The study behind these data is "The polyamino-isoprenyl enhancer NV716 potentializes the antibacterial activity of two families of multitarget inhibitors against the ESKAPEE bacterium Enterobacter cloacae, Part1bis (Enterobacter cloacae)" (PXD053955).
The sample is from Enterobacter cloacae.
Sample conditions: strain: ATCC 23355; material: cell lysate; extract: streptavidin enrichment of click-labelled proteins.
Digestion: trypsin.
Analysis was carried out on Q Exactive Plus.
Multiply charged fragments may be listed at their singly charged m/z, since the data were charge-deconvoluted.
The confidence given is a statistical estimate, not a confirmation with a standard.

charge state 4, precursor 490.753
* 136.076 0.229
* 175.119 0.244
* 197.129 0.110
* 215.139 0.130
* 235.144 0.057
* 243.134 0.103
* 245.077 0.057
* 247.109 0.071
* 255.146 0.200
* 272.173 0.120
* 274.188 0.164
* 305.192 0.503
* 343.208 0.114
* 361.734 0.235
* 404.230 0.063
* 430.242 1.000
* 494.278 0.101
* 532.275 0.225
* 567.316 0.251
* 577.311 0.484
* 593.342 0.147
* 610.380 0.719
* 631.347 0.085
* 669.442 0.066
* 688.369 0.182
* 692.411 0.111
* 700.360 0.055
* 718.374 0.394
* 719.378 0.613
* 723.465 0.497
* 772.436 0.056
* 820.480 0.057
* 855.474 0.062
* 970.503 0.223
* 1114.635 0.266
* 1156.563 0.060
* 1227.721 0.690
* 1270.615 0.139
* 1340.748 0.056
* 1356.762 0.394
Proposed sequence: DKHLVVYDEGNLFSAPR, probability 99%
Modified residues: none
Chemical formula: C88H134N24O27
Intensity explained: 35%
Bonds covered: 12 of 16
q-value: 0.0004
Measured neutral mass: 1958.983 Da
Interpreted peaks: 430.24 (y(4)) | 577.31 (y(5)) | 175.12 (y(1)) | 136.08 (imm Y) | 970.50 (b(8)) | 255.15 (y(2)-NH3) | 593.34 (b(5)) | 1270.62 (b(11)) | 272.17 (y(2)) | 343.21 (y(3)) | 692.41 (b(6)) | 494.28 (b(4)) | 855.47 (b(7)) | 1156.56 (b(10))